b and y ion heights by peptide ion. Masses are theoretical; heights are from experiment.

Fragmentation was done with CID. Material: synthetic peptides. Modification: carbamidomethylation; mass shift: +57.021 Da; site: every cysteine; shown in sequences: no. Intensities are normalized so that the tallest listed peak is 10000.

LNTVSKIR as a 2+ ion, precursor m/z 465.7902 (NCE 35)
(175.12 952) y1
(228.13 3096) b2
(288.20 1666) y2
(329.18 2620) b3
(352.23 5000) y6++
(409.25 7144) y7++
(416.30 1428) y3
(428.25 476) b4
(503.33 9761) y4
(602.40 6431) y5
(643.38 238) b6
(703.45 10000) y6
(756.46 952) b7
(817.49 714) y7

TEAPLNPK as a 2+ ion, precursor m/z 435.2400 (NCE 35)
(231.10 5698) b2
(244.17 300) y2
(284.68 300) y5++
(302.13 2100) b3
(320.19 500) y6++
(358.21 200) y3
(471.29 100) y4
(512.27 100) b5
(568.35 4700) y5
(626.31 300) b6
(639.38 10000) y6

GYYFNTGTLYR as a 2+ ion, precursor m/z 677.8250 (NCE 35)
(221.09 580) b2
(338.18 3044) y2
(384.16 3914) b3
(451.27 2174) y3
(486.25 724) y8++
(531.22 1884) b4
(552.31 1884) y4
(567.78 10000) y9++
(609.34 5796) y5
(645.27 2463) b5
(649.31 2898) y10++
(710.38 4204) y6
(746.31 2029) b6
(803.34 290) b7
(824.43 7100) y7
(904.38 435) b8
(971.49 8408) y8
(1017.47 1449) b9
(1134.56 2463) y9
(1180.53 1449) b10

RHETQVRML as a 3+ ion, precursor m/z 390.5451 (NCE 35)
(132.10 1691) y1
(147.59 1831) b2++
(212.11 1409) b3++
(259.66 704) y4++
(263.14 5352) y2
(294.17 3662) b2
(323.69 1267) y5++
(326.66 4226) b5++
(374.21 2817) y6++
(376.20 5210) b6++
(419.24 3240) y3
(423.21 1549) b3
(438.73 423) y7++
(454.25 1267) b7++
(507.26 704) y8++
(518.31 7324) y4
(519.77 10000) b8++
(524.26 1549) b4
(646.37 3521) y5
(652.32 704) b5
(747.42 563) y6

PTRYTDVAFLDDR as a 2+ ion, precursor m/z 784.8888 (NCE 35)
(290.15 5200) y2
(355.21 600) b3
(405.17 200) y3
(452.73 200) b8++
(475.73 200) y8++
(518.26 400) y4
(526.26 100) y9++
(582.81 1100) b10++
(619.32 300) b5
(665.33 600) y5
(685.84 500) y11++
(697.83 200) b12++
(734.35 9399) b6
(736.36 1400) y6
(833.42 600) b7
(835.43 9399) y7
(904.45 900) b8
(950.46 600) y8
(1051.52 1500) b9
(1164.60 600) b10
(1214.57 1500) y10
(1279.63 10000) b11
(1394.66 3301) b12